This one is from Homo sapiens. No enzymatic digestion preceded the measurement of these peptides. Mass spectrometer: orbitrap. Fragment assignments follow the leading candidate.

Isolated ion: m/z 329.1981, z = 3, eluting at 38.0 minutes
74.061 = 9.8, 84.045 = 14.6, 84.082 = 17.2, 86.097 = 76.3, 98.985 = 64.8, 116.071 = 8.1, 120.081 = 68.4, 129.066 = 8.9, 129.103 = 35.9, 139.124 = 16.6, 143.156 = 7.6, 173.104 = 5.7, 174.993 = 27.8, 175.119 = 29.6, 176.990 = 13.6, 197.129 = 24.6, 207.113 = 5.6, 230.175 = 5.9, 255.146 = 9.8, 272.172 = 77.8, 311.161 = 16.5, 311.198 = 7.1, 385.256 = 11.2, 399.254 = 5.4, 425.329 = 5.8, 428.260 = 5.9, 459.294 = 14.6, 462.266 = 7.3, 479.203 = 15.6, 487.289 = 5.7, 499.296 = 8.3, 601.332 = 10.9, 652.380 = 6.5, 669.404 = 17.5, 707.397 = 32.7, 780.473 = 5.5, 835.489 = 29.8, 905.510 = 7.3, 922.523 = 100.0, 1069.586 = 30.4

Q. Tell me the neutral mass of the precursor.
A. Take the m/z, subtract 1.00728, multiply what remains by 3, and you get 984.572 Da.

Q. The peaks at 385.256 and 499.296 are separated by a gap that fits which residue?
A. The two peaks differ by 114.040; this matches asparagine (N), residue mass 114.043.

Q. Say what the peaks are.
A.
mz,ion
272.172,y_2
86.097,immonium L/I
175.119,y_1
669.404,y_6
84.082,immonium K-17
459.294,a_5
385.256,y_3
601.332,b_6
74.061,immonium T
255.146,y_2-17
499.296,y_4
652.380,y_6-17
487.289,b_5
780.473,y_7-17
399.254,y_7^2

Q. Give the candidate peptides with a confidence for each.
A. STKGLNLPR
Confidence in the match: very strong
Competing matches: none